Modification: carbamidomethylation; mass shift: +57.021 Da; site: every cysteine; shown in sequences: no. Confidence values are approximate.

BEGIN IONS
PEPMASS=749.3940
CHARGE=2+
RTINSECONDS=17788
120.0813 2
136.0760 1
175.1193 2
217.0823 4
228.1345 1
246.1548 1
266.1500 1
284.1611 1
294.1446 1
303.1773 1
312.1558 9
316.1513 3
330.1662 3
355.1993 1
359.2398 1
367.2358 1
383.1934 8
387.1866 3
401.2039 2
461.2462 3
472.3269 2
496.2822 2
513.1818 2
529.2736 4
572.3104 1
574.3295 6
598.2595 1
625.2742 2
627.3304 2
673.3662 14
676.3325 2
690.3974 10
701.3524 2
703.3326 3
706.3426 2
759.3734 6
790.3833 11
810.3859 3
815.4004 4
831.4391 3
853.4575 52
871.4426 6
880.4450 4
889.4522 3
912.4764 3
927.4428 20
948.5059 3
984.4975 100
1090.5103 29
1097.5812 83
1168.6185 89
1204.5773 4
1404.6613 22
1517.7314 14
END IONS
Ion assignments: 175.1193 -> y1 +R | 246.1548 -> y2 +A | 359.2398 -> y3 +L | 472.3269 -> y4 +L | 690.3974 -> y5 +W(diox) | 853.4575 -> y6 +Y | 984.4975 -> y7 +M | 1097.5812 -> y8 +L | 1168.6185 -> y9 +A | 217.0823 -> b2 +ES | 330.1662 -> b3 +I | 401.2039 -> b4 +A | 673.3662 -> y5-NH3 | 312.1558 -> b3-H2O | 383.1934 -> b4-H2O | 496.2822 -> b5-H2O | 790.3833 -> b7-H2O | 513.1818 -> internal MYW(diox) | 136.0760 -> imm. Y
Ranking:
* ESIALMYW(diox)LLAR, probability 90%
Elemental formula: C69H108N16O19S | Calculated mass: 1496.7697 Da | Precursor error: +2.5 ppm | Bonds covered: 10 of 11 | Protein match: Small ribosomal subunit protein uS2 (Q8MPF7) | Residues: 170-181 | Protein's organism: Toxoplasma gondii

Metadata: Species listed for the study: Homo sapiens and Toxoplasma gondii RH. Sample details: strain: RH AP2XII-1 mAID / AP2XI-2 mAID; material: infected human foreskin fibroblast cells; genotype: AP2XII-1 and AP2XI-2 conditional double knockdown (auxin-inducible degron); treatment: indole-3-acetic acid (AP2 depletion); time: 48 h; medium: DMEM with 10% fetal bovine serum. Digest: trypsin. The experiment used Q Exactive HF as its mass spectrometer.